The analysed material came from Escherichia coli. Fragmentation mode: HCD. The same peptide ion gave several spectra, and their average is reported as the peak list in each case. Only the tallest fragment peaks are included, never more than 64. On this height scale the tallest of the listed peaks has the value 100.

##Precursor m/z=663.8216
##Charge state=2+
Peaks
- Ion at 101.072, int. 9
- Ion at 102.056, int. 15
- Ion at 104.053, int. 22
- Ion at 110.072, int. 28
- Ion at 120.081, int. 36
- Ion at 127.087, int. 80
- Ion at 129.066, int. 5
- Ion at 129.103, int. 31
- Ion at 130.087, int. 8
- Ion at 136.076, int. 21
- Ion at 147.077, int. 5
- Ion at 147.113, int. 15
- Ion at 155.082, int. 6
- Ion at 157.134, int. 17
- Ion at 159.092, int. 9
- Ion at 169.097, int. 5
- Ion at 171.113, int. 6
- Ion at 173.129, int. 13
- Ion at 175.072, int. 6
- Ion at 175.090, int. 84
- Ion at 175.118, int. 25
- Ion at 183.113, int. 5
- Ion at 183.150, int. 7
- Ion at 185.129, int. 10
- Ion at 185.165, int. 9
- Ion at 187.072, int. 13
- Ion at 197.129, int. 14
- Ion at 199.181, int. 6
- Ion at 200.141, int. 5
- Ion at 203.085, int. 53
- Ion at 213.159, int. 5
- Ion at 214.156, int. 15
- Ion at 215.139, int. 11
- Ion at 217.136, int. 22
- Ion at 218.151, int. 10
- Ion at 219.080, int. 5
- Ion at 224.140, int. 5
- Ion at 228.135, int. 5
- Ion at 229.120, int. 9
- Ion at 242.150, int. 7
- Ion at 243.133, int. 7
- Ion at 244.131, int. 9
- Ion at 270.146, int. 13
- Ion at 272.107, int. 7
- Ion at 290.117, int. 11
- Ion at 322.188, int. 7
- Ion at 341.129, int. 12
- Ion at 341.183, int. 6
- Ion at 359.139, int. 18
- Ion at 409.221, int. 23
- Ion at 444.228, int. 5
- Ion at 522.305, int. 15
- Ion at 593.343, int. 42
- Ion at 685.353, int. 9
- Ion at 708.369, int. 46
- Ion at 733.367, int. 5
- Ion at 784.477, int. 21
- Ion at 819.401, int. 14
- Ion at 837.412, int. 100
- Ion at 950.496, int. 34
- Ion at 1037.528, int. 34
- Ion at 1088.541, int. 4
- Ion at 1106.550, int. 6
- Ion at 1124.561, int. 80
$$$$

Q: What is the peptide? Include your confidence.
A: AMSSIEDALSFR
Probability: 0.99

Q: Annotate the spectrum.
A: 102.056 = immonium E, 104.053 = immonium M, 120.081 = immonium F, 147.077 = SS-CO internal, 157.134 = AL-CO internal, 175.072 = SS internal, 175.090 = a_2+, 175.118 = y_1+, 185.129 = AL internal, 187.072 = DA internal, 203.085 = b_2+, 215.139 = IE-CO internal, 219.080 = MS internal, 243.133 = IE internal, 272.107 = b_3-H2O+, 290.117 = b_3+, 322.188 = y_2+, 359.139 = b_4-H2O+, 409.221 = y_3+, 522.305 = y_4+, 593.343 = y_5+, 708.369 = y_6+, 819.401 = y_7-H2O+, 837.412 = y_7+, 950.496 = y_8+, 1037.528 = y_9+, 1106.550 = y_10-H2O+, 1124.561 = y_10+

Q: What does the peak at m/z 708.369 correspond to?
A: Assignment for m/z 708.369: y_6+, i.e. the last 6 residues (DALSFR), charge 1+.

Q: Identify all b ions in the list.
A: b2 and b3.

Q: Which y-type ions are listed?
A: y1, y2, y3, y4, y5, y6, y7, y8, y9 and y10.